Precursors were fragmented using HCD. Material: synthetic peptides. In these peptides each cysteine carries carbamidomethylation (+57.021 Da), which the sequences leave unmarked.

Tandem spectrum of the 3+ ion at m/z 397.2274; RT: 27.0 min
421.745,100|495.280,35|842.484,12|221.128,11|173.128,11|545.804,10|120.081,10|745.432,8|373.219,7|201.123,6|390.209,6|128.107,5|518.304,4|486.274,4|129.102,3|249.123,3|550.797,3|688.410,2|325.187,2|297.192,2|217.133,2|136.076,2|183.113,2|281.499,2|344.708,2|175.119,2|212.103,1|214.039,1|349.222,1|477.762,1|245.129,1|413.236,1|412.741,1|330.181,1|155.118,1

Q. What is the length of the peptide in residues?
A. Residue count: 12.

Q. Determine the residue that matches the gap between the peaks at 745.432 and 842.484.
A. Spacing 97.052 -> proline (P), residue mass 97.053.

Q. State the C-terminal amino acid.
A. R = arginine.

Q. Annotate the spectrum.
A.
y1 +R: 175.119
y4 +GSA: 390.209
y5 +K: 518.304
y7 +GL: 688.410
y7^2: 344.708
y8 +G: 745.432
y8^2: 373.219
y9 +P: 842.484
y9^2: 421.745
y9^3: 281.499
y10^2 +F: 495.280
y11^2 +T: 545.804
b2 +VT: 201.123
y9-H2O^2: 412.741
y9-NH3^2: 413.236
y10-H2O^2: 486.274
b2-H2O: 183.113
b3-H2O: 330.181
a2: 173.128
internal-PGG: 212.103
internal-FP-CO: 217.133
internal-TF-CO: 221.128
internal-FP: 245.129
internal-TF: 249.123
internal-PGGL: 325.187
immonium F: 120.081

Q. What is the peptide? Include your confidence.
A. VTFPGGLKGSAR
Match confidence: secure